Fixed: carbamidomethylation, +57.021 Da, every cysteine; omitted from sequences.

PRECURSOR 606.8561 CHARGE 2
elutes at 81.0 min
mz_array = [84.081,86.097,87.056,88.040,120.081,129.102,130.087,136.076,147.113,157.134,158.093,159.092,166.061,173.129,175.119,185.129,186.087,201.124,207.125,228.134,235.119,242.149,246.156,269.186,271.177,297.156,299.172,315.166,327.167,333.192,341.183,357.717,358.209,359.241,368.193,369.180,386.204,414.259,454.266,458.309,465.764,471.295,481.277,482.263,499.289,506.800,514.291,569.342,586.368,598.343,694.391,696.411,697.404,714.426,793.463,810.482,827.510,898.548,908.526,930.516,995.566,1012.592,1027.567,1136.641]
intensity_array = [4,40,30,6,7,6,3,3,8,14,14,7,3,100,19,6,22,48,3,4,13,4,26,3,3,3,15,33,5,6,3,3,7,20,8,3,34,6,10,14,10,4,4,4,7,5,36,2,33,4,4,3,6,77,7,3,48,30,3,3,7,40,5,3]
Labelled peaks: y1 +R (175.119), y2 +A (246.156), y3 +L (359.241), y4 +V (458.309), y5 +Q (586.368), y6 +Q (714.426), y6 2+ (357.717), y7 +L (827.510), y7 2+ (414.259), y8 +A (898.548), y9 +N (1012.592), y9 2+ (506.800), b2 +SL (201.124), b3 +N (315.166), b4 +A (386.204), b5 +L (499.289), y1-NH3 (158.093), y5-NH3 (569.342), y6-NH3 (697.404), y7-NH3 (810.482), y9-NH3 (995.566), b3-H2O (297.156), b4-H2O (368.193), b4-NH3 (369.180), b5-H2O (481.277), b5-NH3 (482.263), a2 (173.129), a4 (358.209), a5 (471.295), parent-NH3 2+ (598.343), internal AL-CO (157.134), internal AL (185.129), internal NA (186.087), internal LN (228.134), internal LQ (242.149), internal LNA (299.172), imm(L/I) (86.097), imm(N) (87.056)
Peptide: SLNALQQVLAR (very high)
Formula: C52H93N17O16 | Share of listed intensity explained: 82% | Cleavages seen: 9 of 10 | Organism: Pristionchus pacificus | Measured neutral mass: 1211.698 Da

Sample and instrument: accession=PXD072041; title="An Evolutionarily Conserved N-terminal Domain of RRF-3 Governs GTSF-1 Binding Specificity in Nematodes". Organisms in this study: Caenorhabditis briggsae and Pristionchus pacificus. Proteolysis was carried out with trypsin. The instrument in this experiment was Q Exactive Plus; ions were fragmented by HCD.